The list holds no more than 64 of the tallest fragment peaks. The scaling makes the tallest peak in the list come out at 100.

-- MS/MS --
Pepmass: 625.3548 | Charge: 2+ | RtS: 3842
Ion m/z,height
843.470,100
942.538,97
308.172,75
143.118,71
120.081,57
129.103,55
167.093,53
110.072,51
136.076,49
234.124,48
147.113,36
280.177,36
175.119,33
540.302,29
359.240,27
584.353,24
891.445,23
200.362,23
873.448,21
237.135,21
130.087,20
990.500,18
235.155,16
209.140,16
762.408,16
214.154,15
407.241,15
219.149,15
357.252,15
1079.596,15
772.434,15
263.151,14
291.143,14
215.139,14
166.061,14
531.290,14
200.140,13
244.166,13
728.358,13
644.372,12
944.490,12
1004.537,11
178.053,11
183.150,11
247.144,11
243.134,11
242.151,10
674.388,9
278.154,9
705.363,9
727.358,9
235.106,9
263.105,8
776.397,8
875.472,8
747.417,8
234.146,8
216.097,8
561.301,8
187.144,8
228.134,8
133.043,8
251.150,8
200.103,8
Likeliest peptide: (cam)-IHVAQIGDALR - medium
Precursor neutral mass: 1248.695 Da
Fragment annotation: imm. H 110.072, a1+ 143.118, y1+ 175.119, int(AQ) 200.103, int(HV-CO) 209.140, int(QI-CO) 214.154, int(HV) 237.135, int(QI) 242.151, a2+ 280.177, b2+ 308.172, y3+ 359.240, b3+ 407.241, y5+ 531.290, y10++ 540.302, y6+ 644.372, y7+ 772.434, y8+ 843.470, y9+ 942.538, b9-H2O+ 944.490, y10+ 1079.596

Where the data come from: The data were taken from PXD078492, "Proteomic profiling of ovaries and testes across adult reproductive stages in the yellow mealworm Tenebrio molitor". Origin (species): Tenebrio molitor. The sample: material: ovary; time: 1 days post-eclosion. The protease here was trypsin. Data were collected with HCD fragmentation on Q Exactive HF.